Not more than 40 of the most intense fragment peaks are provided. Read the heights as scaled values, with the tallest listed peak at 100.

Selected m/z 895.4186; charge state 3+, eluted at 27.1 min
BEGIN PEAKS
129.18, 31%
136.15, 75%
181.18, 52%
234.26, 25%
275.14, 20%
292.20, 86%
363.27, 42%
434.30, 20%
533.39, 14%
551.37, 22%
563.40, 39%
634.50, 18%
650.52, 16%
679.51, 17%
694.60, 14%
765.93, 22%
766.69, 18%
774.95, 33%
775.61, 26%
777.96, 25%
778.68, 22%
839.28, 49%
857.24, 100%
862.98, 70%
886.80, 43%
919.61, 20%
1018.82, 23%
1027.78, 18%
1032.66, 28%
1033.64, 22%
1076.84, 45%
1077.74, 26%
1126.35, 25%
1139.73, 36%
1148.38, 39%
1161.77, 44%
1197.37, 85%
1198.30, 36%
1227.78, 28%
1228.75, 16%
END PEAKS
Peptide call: YQAAVSKQSS(ph)PASYTNELKTSESK (about even); YQAAVS(ph)KQSSPASYTNELKTSESK (less likely); YQAAVSKQS(ph)SPASYTNELKTSESK (less likely); YQAAVSKQSSPAS(ph)YTNELKTSESK (less likely)
Protein's organism: Mus musculus
Fragment matches for the leading candidate:
| m/z | ion |
|---|---|
| 234.26 | y2 +SK |
| 551.37 | y5 +TSE |
| 679.51 | y6 +K |
| 777.96 | y14++ |
| 1076.84 | y19++ |
| 1126.35 | y20++ +V |
| 1197.37 | y22++ +AA |
| 292.20 | b2 +YQ |
| 434.30 | b4 +AA |
| 533.39 | b5 +V |
| 129.18 | y1-H2O |
| 1027.78 | y19-H3PO4++ |
| 1148.38 | y22-H3PO4++ |
| 275.14 | b2-NH3 |
| 1032.66 | b10-H3PO4 |
| 1018.82 | b19-H3PO4++ |
| 363.27 | y3 or b3 |
| 765.93 | b14-H2O++ or y22-H3PO4+++ |
| 774.95 | b14++ or y21+++ |
| 1161.77 | y21++ or b21++ |
| 862.98 | precursor-H3PO4+++ |
| 136.15 | Imm-Y |
| 1033.64 | b10-H3PO4 isotope |

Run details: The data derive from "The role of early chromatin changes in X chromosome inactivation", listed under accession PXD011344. The sample material stems from Mus musculus. Sample conditions: strain: TX1072 female embryonic stem cell line or derived clone; material: embryonic stem cell nuclear extract; extract: anti-FLAG immunoprecipitation, on-bead digest. Digestion was done with trypsin. MS instrument: Orbitrap Fusion | fragmentation: HCD. MS2 resolution: low (0.5 m/z tolerance).